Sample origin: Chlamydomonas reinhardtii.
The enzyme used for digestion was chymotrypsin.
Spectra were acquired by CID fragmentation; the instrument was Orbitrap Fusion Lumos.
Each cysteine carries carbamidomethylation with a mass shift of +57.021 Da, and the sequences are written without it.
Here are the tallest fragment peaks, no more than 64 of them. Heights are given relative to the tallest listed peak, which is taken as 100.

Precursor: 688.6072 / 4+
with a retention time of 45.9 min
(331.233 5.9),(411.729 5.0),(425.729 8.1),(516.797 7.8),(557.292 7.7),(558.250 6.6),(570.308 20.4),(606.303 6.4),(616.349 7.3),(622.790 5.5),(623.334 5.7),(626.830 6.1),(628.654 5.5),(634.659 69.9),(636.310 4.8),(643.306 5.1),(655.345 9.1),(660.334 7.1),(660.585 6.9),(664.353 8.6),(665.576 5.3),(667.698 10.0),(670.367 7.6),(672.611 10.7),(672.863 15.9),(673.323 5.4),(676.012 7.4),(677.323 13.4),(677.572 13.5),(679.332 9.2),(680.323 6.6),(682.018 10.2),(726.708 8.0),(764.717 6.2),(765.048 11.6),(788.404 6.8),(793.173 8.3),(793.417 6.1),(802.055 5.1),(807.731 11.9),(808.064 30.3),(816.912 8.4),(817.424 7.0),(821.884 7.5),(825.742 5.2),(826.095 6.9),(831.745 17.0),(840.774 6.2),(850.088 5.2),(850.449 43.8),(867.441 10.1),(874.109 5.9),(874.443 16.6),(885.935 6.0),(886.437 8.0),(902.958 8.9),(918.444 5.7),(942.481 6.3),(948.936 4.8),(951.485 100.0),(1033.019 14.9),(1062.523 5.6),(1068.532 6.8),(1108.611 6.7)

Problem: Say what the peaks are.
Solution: 331.23 is y3 +AKL, 918.44 is y8, 788.40 is y13 2+, 816.91 is y14 2+ +G, 867.44 is y15 2+ +T, 902.96 is y16 2+ +A, 951.49 is y17 2+ +P, 634.66 is y17 3+, 1033.02 is y18 2+ +Y, 1068.53 is y19 2+ +A, 826.10 is y22 3+ +LNI, 616.35 is b5, 850.45 is b7 +AY, 425.73 is b7 2+, 764.72 is b20 3+, 807.73 is b21 3+ +E, 874.11 is b23 3+ +AK, 557.29 is y5-H2O, 942.48 is y17-H2O 2+, 672.61 is p-CH4SO 4+, 672.86 is p-CH4SO 4+ isotope, 765.05 is b20 3+ isotope, 808.06 is b21 3+ isotope, 874.44 is b23 3+ isotope

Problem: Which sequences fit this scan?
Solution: M[Oxidation]KLNIAYPATGCQKKLEVDDEAKL - 0.99